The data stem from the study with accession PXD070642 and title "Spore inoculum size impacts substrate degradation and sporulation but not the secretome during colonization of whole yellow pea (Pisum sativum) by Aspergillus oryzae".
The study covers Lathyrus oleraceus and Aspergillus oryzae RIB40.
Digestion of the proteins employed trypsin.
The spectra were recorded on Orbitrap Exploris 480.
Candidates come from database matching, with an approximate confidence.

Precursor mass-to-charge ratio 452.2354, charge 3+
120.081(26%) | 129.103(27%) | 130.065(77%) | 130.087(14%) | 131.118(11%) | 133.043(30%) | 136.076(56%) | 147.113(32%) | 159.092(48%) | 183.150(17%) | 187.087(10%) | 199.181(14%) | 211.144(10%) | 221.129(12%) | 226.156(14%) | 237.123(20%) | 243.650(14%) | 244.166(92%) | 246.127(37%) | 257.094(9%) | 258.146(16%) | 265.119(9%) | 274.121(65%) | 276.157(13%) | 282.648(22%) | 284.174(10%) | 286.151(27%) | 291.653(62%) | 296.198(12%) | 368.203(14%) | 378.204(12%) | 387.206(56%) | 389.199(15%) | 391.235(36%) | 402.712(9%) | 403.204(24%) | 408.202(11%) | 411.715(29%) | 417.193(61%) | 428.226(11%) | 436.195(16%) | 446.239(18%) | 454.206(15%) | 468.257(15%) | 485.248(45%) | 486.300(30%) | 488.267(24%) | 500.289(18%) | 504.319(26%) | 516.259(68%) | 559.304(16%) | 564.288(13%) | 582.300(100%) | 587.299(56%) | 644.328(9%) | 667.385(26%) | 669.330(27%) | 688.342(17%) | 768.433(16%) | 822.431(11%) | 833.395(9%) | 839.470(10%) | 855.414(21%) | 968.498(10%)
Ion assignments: {"129.103": "y1-H2O+", "130.087": "y1-NH3+", "133.043": "imm. C(cam)", "147.113": "y1+", "159.092": "imm. W", "246.127": "a2+", "274.121": "b2+", "282.648": "y6-H2O++", "284.174": "y2+", "291.653": "y6++", "387.206": "b3+", "428.226": "y4+", "436.195": "internal PGGSH", "446.239": "prec-H2O+++", "485.248": "y5+", "500.289": "b4+", "564.288": "y6-H2O+", "582.300": "y6+", "669.330": "y7+", "855.414": "y8+", "968.498": "y9+"}
Putative peptide: IC[+57.0215]IIWSPGGSHK
ID confidence: 0.99
Chemical formula: C61H95N17O16S | Calculated monoisotopic mass: 1353.6863 Da | Precursor error: -1.5 ppm | Share of listed intensity explained: 40% | Cleavages seen: 9 of 11 | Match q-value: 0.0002 | Protein match: DNA, SC012 (AO090012000067, Q2UDR2) | Taxon: Aspergillus oryzae | Neutral mass: 1353.684 Da